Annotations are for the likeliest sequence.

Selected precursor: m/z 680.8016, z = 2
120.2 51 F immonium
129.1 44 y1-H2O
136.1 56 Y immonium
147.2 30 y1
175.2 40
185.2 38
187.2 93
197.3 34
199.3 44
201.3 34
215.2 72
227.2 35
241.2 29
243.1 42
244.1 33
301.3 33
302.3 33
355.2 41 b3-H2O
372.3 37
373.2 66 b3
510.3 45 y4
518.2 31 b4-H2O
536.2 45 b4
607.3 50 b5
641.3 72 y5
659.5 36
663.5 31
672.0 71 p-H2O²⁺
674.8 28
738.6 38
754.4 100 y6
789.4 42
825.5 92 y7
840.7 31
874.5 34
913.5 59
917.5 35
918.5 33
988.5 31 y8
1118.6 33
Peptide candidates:
1. (-17.03)-QC(+57.02)TYALMDTFK 99%
Theoretical neutral mass: 1359.5839 Da
Matched intensity: 45%
Bonds covered: 6 of 10
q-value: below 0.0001
Order taken from the database: Q1-T3, D8-F10

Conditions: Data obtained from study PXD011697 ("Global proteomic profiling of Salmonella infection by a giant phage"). Sample origin: Salmonella phage SPN3US. The sample: material: cells; medium: M9CA medium with glucose. Digest: trypsin. MS/MS acquired on Orbitrap Fusion Lumos. Fragment masses are of low resolution, good to about 0.5 m/z.